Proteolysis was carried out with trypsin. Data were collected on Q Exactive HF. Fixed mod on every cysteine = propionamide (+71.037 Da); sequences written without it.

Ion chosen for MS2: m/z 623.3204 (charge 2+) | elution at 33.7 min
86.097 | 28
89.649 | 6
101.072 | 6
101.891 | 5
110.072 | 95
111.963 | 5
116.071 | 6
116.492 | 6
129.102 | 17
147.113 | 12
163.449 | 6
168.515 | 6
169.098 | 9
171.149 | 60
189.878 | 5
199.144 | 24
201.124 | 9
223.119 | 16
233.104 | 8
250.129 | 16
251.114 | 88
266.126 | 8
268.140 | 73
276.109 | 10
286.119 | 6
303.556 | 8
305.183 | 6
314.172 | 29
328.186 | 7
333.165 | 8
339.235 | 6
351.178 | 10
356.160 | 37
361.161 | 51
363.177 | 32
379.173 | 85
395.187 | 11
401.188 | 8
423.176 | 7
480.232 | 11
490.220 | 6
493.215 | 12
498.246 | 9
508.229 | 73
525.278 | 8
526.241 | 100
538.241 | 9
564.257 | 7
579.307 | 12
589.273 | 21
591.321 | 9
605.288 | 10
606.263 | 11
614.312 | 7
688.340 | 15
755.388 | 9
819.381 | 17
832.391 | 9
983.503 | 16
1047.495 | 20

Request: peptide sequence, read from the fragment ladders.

The precursor's neutral mass is 1244.626 Da, given m/z 623.3204 and charge 2+.

Stepping through the y ions from the C-terminus, beginning from water plus a proton (19.018):
y1 147.113: +128.095 = K
y3 305.183: +158.070 = a gap that may be A + S, or G + T (this step gives no order)
y5 589.273: +284.090 = a gap that may be H + M(+15.99) (this step gives no order)
y6 688.340: +99.067 = V
y7 819.381: +131.041 = M
y9 1047.495: +228.114 = a gap that may be D + L/I, or E + V (this step gives no order)
From the last y ion to the whole peptide (MH+): 198.14 = possibly V + V

b series | from N-terminus | start H+ (1.007):
b2 199.144: +198.137 = possibly V + V
b3 314.172: +115.028 = D

Across the two ladders, b 314.172 to the complement of y 819.381: 113.09 = L/I

From these steps alone: [198.137 Da]DLMV[284.090 Da][158.070 Da]K. Leu and Ile weigh the same, so both are written L.

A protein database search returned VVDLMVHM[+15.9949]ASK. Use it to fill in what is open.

Gap 198.137 -> VV (198.137)
Gap 284.090 -> HM[+15.9949] (284.094)
Gap 158.070 -> AS (158.069)
Whole peptide: calculated 1244.626 Da, measured 1244.626.

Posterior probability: 99%
Peak annotations:
86.097  imm. L/I
110.072  imm. H
129.102  y1-18
147.113  y1
171.149  a2
199.144  b2
305.183  y3
314.172  b3
328.186  int VDL
401.188  y7-18(2+)
525.278  y5-64
589.273  y5
591.321  parent-64(2+)
614.312  parent-18(2+)
688.340  y6
755.388  y7-64
819.381  y7
983.503  y9-64
1047.495  y9